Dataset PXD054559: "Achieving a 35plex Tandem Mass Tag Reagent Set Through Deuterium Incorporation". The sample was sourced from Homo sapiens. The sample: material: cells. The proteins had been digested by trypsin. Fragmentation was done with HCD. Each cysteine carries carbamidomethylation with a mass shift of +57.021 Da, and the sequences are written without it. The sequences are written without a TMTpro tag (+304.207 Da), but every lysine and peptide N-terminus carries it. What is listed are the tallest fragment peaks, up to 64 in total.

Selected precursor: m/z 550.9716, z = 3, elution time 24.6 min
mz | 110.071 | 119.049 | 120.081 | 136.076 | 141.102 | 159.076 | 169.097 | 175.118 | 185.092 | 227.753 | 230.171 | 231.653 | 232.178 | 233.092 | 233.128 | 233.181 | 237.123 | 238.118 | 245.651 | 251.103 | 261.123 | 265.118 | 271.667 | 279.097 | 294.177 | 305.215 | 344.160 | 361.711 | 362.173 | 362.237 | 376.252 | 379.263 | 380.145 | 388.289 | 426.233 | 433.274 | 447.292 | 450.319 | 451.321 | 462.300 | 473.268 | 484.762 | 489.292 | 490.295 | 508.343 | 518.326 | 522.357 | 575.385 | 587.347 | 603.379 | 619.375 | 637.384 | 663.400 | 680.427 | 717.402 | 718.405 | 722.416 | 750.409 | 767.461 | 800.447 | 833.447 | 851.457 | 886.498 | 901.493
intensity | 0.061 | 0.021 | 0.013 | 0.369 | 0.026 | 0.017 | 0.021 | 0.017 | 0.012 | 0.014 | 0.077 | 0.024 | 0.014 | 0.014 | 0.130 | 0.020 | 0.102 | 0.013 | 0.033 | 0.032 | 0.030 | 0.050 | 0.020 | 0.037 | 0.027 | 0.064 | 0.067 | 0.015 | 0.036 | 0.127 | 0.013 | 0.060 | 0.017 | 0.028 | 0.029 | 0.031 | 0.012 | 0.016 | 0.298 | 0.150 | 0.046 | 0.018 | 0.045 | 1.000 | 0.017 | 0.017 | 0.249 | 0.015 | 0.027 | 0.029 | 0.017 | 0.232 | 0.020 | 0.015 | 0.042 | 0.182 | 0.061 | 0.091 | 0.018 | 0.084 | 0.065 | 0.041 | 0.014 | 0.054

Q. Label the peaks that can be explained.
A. y1 at 451.32, y2 at 522.36, y3 at 637.38, y4 at 800.45, y5 at 901.49, b1 at 362.24, b2 at 490.30, b3 at 587.35, b4 at 750.41, b5 at 851.46, y3-H2O at 619.38, b2-NH3 at 473.27, b5-H2O at 833.45, a2 at 462.30, a4 at 722.42, int(PY-CO) at 233.13, int(YT-CO) at 237.12, int(YD-CO) at 251.10, int(PY) at 261.12, int(YT) at 265.12, int(YD) at 279.10, int(PYT-H2O) at 344.16, int(PYT) at 362.17, int(TYD) at 380.15, immonium Y at 136.08, intact tag at 305.22

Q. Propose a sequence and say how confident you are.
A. GQPYTYDAK
Est. probability: 99%

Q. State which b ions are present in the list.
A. b1, b2, b3, b4 and b5.

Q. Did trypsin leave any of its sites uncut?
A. Missed cleavages: none.

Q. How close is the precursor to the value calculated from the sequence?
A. Taking 550.9709 as the calculated m/z, the error equals +1.2 ppm.

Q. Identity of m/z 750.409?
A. m/z 750.409 is labelled b4, which refers to the first 4 residues (GQPY), charge 1+.